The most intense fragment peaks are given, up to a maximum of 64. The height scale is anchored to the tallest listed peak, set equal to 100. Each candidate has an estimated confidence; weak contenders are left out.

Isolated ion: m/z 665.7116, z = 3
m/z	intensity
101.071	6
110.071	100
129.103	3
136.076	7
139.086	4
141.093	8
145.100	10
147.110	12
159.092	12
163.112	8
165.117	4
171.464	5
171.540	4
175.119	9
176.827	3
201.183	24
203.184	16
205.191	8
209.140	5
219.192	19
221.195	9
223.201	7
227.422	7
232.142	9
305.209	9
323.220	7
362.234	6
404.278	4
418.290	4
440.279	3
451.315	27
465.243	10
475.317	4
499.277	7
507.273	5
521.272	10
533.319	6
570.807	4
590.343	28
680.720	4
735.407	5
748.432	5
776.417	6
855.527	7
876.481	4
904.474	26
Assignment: (+304.21)-GIDWQHVYLQK(+304.21)
Match probability: 0.99
PTMs: an iTRAQ 8-plex tag on the N-terminus and an iTRAQ 8-plex tag on K11 | Mass error: -3.5 ppm | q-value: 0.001 | Neutral mass: 1994.113 Da | Residues the ladder does not order: Y8-Q10
Matched peaks: imm Q = 101.071, imm H = 110.071, imm Y = 136.076, imm W = 159.092, whole tag = 305.209, b1 = 362.234, y1 = 451.315, b2 = 475.317, b6++ = 521.272, b7++ = 570.807, b3 = 590.343, a4 = 748.432, b4 = 776.417, y4 = 855.527, a5 = 876.481, b5 = 904.474

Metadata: The biological material was derived from Capra hircus. Sample details: strain: Anhui white goat; material: ovary; itraq mix: prepubertal and pubertal ovaries. Proteolysis was carried out with trypsin. Instrument for these spectra: Q Exactive HF.